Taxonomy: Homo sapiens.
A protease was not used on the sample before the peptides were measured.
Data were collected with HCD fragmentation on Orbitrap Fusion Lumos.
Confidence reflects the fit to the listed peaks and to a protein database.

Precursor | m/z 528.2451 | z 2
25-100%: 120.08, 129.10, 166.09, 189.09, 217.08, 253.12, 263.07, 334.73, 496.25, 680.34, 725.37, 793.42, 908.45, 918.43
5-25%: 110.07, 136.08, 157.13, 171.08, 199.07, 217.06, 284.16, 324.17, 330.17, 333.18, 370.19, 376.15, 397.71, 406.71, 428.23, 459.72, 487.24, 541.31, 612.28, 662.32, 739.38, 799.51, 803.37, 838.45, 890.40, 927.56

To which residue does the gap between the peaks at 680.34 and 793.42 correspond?
The gap amounts to 113.08; the matching residue is leucine or isoleucine (L/I) at residue mass 113.08.

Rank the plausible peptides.
M(+15.99)DLGRVDSF (very high, 99%)

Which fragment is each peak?
imm(F) = 120.08 | y1 = 166.09 | b2-CH4SO = 199.07 | y2 = 253.12 | b2 = 263.07 | b3 = 376.15 | internal-GRVD = 428.23 | precursor-CH4SO++ = 496.25 | y6-H2O = 662.32 | y6 = 680.34 | b7-CH4SO = 739.38 | y7 = 793.42 | b7 = 803.37 | b8 = 890.40 | y8 = 908.45
Likely interfering peptide: SELLKNM(+15.99)GF/2 at m/z 527.77, with b2 = 217.08 | b3 = 330.17 | y5 = 612.28 | y6 = 725.37 | y7 = 838.45